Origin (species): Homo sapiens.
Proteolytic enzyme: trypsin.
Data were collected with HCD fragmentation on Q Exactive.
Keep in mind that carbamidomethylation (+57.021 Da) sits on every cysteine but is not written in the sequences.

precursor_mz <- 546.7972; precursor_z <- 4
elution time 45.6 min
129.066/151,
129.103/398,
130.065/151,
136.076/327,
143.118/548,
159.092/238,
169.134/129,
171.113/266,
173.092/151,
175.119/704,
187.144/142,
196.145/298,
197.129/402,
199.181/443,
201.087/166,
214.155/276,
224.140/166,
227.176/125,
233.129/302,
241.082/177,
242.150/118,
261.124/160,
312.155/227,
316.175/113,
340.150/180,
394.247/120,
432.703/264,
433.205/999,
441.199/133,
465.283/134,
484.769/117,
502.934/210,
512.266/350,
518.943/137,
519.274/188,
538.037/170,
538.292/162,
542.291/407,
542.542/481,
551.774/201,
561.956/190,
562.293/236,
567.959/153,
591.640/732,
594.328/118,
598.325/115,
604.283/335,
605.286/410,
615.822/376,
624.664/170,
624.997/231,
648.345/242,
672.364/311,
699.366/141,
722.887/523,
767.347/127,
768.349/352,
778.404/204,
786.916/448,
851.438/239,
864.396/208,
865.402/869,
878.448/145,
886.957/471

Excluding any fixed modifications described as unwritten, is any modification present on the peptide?
Yes, it has deamidation on Q6.

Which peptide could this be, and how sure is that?
QLAVAQ(deam)QTLKNELDRYHR (0.95)

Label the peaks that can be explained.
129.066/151 [?],
129.103/398 [?],
130.065/151 [?],
136.076/327 [immonium Y],
143.118/548 [AV-CO internal],
159.092/238 [?],
169.134/129 [?],
171.113/266 [AV internal],
173.092/151 [AQ(deam)-CO internal],
175.119/704 [y1],
187.144/142 [?],
196.145/298 [?],
197.129/402 [?],
199.181/443 [?],
201.087/166 [AQ(deam) internal],
214.155/276 [a2],
224.140/166 [b2-H2O],
227.176/125 [?],
233.129/302 [?],
241.082/177 [?],
242.150/118 [b2],
261.124/160 [?],
312.155/227 [?],
316.175/113 [y4²⁺],
340.150/180 [?],
394.247/120 [b4-H2O],
432.703/264 [?],
433.205/999 [?],
441.199/133 [?],
465.283/134 [b5-H2O],
484.769/117 [?],
502.934/210 [?],
512.266/350 [?],
518.943/137 [?],
519.274/188 [?],
538.037/170 [?],
538.292/162 [?],
542.291/407 [precursor-H2O⁴⁺],
542.542/481 [precursor-NH3⁴⁺],
551.774/201 [y8²⁺],
561.956/190 [?],
562.293/236 [?],
567.959/153 [y13³⁺],
591.640/732 [y14³⁺],
594.328/118 [b6-H2O],
598.325/115 [?],
604.283/335 [?],
605.286/410 [?],
615.822/376 [y9²⁺],
624.664/170 [y15³⁺],
624.997/231 [b16³⁺],
648.345/242 [y16³⁺],
672.364/311 [y10²⁺],
699.366/141 [?],
722.887/523 [y11²⁺],
767.347/127 [?],
768.349/352 [?],
778.404/204 [y12-NH3²⁺],
786.916/448 [y12²⁺],
851.438/239 [y13²⁺],
864.396/208 [?],
865.402/869 [?],
878.448/145 [y14-NH3²⁺],
886.957/471 [y14²⁺]